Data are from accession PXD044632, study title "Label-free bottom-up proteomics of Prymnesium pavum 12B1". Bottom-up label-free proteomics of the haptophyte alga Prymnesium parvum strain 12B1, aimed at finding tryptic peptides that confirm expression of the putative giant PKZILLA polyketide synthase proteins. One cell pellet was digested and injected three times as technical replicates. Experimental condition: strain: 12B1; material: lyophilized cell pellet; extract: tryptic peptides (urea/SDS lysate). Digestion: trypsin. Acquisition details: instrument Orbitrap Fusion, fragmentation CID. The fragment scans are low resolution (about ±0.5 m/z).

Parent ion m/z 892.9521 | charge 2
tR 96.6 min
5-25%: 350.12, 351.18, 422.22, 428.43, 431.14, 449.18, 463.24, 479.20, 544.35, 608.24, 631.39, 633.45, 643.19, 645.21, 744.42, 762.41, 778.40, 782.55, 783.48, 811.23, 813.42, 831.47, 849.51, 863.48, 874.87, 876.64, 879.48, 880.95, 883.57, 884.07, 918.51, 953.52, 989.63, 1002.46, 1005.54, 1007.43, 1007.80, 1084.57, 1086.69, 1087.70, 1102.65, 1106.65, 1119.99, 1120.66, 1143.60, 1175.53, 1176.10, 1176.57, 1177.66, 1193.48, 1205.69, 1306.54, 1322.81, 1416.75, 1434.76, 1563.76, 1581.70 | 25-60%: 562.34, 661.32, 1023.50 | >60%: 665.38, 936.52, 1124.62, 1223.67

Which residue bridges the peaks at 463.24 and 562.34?
The match is valine (V): gap 99.10, residue mass 99.07.

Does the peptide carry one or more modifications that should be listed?
No, there is none to report.

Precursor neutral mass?
A neutral mass of 1783.890 Da follows from (m/z − 1.00728) × 2.

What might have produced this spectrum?
LSDFVVTSGTLGEGAFGK
Est. probability: 0.99

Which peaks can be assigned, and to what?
{"351.18": "y3", "422.22": "y4", "463.24": "b4", "479.20": "y5", "544.35": "b5-H2O", "562.34": "b5", "608.24": "y6", "633.45": "a6", "661.32": "b6", "665.38": "y7", "744.42": "b7-H2O", "762.41": "b7", "778.40": "y8", "831.47": "b8-H2O", "849.51": "b8", "879.48": "y9", "884.07": "parent-H2O++", "918.51": "y10-H2O", "936.52": "y10", "989.63": "b10-H2O", "1005.54": "y11-H2O", "1007.43": "b10", "1023.50": "y11", "1102.65": "b11-H2O", "1106.65": "y12-H2O", "1120.66": "b11", "1124.62": "y12", "1177.66": "b12", "1205.69": "y13-H2O", "1223.67": "y13", "1322.81": "y14", "1416.75": "b15-H2O", "1434.76": "b15", "1563.76": "b16-H2O", "1581.70": "b16"}

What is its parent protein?
cGMP-dependent protein kinase (AB1Y20_003883, A0AB34J666), residues 612 to 629.

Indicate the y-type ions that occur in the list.
y3, y4, y5, y6, y7, y8, y9, y10, y11, y12, y13 and y14.

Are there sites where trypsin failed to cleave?
Missed cleavages: none.

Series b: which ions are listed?
b4, b5, b6, b7, b8, b10, b11, b12, b15 and b16.